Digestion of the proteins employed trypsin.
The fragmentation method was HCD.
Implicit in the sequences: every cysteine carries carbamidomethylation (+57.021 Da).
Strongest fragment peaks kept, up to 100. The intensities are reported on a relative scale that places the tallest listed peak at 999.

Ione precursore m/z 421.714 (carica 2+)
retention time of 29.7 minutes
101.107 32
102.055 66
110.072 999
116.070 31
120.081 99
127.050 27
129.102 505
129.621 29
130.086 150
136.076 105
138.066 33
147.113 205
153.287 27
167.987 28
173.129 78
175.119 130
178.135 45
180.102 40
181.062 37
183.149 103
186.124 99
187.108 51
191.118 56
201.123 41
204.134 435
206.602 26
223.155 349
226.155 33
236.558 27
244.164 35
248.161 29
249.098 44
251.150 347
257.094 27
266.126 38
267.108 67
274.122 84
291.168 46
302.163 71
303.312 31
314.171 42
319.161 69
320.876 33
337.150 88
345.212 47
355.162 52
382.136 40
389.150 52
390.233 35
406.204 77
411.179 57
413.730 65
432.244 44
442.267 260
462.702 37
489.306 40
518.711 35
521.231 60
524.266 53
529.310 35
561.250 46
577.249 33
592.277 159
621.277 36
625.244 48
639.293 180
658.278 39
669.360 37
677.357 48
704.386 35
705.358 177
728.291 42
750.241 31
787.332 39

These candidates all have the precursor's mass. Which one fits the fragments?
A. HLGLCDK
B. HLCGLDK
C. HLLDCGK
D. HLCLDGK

Answer: D
Matched fragment ions of the b and y series: 4 for A, 6 for B, 6 for C and 10 for D.

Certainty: 99%
Fragment ions:
| m/z | ion |
|---|---|
| 101.107 | imm(K) |
| 110.072 | imm(H) |
| 129.102 | y1-H2O |
| 130.086 | y1-NH3 |
| 147.113 | y1 |
| 186.124 | y2-H2O |
| 187.108 | y2-NH3 |
| 204.134 | y2 |
| 223.155 | a2 |
| 251.150 | b2 |
| 274.122 | internal-LC |
| 319.161 | y3 |
| 389.150 | internal-CLD |
| 411.179 | b3 |
| 432.244 | y4 |
| 524.266 | b4 |
| 592.277 | y5 |
| 621.277 | b5-H2O |
| 639.293 | b5 |
| 705.358 | y6 |